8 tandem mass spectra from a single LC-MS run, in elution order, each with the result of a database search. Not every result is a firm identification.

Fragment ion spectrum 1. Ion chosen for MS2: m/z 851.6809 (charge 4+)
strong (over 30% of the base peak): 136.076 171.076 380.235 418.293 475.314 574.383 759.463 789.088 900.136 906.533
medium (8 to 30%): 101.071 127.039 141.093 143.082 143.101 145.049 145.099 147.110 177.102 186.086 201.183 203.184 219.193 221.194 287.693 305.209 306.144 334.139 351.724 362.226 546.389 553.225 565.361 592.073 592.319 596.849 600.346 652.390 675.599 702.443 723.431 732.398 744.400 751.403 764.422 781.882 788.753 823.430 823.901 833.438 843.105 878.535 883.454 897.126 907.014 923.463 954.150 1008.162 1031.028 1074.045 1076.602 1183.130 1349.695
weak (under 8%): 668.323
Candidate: (itraq8)-TNHYGHTGYLNTVTVSPDGSLC(cam)ASGGK(itraq8) with an M+2 precursor (0.90)
Ions assigned:
y(3)	565.361
y(4)	652.390
y(5)	723.431
y(6)	883.454
b(9)++	668.323
b(11)++	781.882
b(17)++	1074.045
b(12)-NH3++	823.901
b(14)-H2O++	923.463
immonium Y	136.076

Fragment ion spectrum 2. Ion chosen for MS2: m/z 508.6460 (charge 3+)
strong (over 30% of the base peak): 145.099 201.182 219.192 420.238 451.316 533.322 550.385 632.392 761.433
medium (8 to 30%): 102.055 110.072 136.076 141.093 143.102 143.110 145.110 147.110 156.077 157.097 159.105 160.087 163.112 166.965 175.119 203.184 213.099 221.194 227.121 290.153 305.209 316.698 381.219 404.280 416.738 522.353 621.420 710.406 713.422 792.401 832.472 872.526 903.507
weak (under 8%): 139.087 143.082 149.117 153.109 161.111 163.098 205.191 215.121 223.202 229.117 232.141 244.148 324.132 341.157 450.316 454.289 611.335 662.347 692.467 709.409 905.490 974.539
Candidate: (itraq8)-N(deam)IVEAAAVK(itraq8) (0.99)
Ions assigned:
y(1)	451.316
y(2)	550.385
y(3)	621.420
y(4)	692.467
b(1)	420.238
b(2)	533.322
b(3)	632.392
b(4)	761.433
b(5)	832.472
b(6)	903.507
b(7)	974.539
immonium E	102.055
tag ion	305.209

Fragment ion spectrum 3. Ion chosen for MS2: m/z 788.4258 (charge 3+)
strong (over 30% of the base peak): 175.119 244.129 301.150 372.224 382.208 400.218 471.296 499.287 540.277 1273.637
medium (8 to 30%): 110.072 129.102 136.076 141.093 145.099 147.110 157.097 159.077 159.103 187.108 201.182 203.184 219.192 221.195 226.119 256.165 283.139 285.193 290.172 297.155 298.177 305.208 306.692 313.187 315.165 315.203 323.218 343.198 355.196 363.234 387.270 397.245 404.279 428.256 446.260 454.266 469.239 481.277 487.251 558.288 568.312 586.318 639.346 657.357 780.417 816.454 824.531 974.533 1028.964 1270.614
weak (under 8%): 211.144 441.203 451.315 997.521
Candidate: unknown

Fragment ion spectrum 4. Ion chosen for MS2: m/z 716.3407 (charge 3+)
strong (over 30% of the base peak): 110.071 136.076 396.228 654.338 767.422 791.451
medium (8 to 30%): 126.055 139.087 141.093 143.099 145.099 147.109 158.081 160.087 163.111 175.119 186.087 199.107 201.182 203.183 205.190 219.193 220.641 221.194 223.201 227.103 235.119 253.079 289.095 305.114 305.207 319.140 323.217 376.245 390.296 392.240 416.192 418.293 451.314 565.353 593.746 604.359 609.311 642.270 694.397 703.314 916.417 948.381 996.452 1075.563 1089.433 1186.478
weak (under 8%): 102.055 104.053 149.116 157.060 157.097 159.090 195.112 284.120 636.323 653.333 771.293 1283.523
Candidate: (itraq8)-SFDIPPPPMDESNPHY (0.99)
Ions assigned:
y(2)	319.140
y(3)	416.192
y(9)	1089.433
y(10)	1186.478
y(10)++	593.746
y(11)	1283.523
y(11)++	642.270
b(1)	392.240
b(3)	654.338
b(4)	767.422
b(3)-H2O	636.323
immonium E	102.055
immonium M	104.053
immonium H	110.071
immonium Y	136.076

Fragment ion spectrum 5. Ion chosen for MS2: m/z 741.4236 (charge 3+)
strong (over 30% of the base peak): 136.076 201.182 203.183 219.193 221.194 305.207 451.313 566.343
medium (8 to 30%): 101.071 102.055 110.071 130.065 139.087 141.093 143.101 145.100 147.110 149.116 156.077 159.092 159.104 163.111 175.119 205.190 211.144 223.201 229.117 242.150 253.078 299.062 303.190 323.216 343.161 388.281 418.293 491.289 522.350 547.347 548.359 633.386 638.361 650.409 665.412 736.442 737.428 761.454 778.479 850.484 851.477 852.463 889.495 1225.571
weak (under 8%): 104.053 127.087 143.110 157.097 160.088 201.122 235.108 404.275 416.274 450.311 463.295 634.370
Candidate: NK(itraq8)LNDLEEALQQAK(itraq8) (0.85)
Ions assigned:
y(1)	451.313
y(2)	522.350
y(3)	650.409
b(2)	547.347
b(5)	889.495
y(3)-NH3	633.386
immonium Q	101.071
immonium E	102.055
tag ion	305.207

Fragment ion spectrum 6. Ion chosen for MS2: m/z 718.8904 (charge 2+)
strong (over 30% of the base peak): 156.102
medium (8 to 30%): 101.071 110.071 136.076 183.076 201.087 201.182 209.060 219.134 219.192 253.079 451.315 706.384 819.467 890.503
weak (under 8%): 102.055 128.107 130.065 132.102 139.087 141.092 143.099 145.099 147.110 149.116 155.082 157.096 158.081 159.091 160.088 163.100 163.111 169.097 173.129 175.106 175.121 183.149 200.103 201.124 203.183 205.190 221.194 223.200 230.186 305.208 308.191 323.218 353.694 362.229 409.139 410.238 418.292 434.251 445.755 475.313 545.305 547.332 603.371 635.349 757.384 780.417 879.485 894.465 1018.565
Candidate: (itraq8)-GLC(cam)AIAQAESL (0.99)
Ions assigned:
y(1)	132.102
y(2)	219.134
b(1)	362.229
b(2)	475.313
b(3)	635.349
b(4)	706.384
b(5)	819.467
b(6)	890.503
b(7)	1018.565
y(2)-H2O	201.124
immonium Q	101.071
immonium E	102.055

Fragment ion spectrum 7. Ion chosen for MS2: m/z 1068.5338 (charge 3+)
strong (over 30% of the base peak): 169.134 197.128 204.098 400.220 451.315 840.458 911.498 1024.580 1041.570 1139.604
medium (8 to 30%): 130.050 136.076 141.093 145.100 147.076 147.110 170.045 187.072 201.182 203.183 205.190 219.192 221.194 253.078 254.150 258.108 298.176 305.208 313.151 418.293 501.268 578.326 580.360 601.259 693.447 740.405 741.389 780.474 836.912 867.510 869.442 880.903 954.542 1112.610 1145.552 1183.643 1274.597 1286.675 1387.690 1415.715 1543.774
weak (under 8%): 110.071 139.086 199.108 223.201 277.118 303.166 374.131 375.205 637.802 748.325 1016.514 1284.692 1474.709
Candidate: (itraq8)-LC(cam)YVALDFESEM(ox)N(deam)IAASSSTLEK(itraq8) (0.75) or (itraq8)-LC(cam)YVALDFESEM(ox)NIAASSSTLEK(itraq8) with an M+1 precursor (0.15)
Ions assigned, taking the likeliest candidate:
y(1)	451.315
y(2)	580.360
y(3)	693.447
b(1)	418.293
b(2)	578.326
b(3)	741.389
b(4)	840.458
b(5)	911.498
b(6)	1024.580
b(7)	1139.604
b(8)	1286.675
b(9)	1415.715
immonium Y	136.076

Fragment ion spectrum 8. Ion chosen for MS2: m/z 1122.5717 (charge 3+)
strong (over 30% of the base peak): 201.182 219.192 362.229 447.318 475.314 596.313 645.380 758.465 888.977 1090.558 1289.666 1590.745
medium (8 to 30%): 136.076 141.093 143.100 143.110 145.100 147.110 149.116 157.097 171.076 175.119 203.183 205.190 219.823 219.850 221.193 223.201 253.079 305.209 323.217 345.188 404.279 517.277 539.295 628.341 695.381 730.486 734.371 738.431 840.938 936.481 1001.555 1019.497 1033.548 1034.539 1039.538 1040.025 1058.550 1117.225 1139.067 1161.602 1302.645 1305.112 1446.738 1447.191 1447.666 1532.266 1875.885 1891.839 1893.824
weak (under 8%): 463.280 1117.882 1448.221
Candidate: (itraq8)-GLP(ox)GIP(ox)GK(itraq8)DGENGEDGAAGPP(ox)GAVGPP(ox)GPR (0.45) or (itraq8)-GLP(ox)GIP(ox)GK(itraq8)DGENGEDGAAGPP(ox)GAVGPPGP(ox)R (0.25)
Ions assigned, taking the likeliest candidate:
y(1)	175.119
y(5)	539.295
y(6)	596.313
y(7)	695.381
y(10)	936.481
y(11)	1033.548
y(11)++	517.277
y(12)	1090.558
y(13)	1161.602
y(15)	1289.666
y(18)	1590.745
b(1)	362.229
b(2)	475.314
b(4)	645.380
b(5)	758.465
b(9)++	738.431
b(16)-H2O++	1058.550
a(2)	447.318
VG internal	157.097
P(ox)G internal	171.076
tag ion	305.209

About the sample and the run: The sample was prepared from Penaeus vannamei. The sample: material: hepatopancreas; treatment: white spot syndrome virus infection; time: 12 h post infection. The digesting enzyme was trypsin. Which instrument? Q Exactive HF.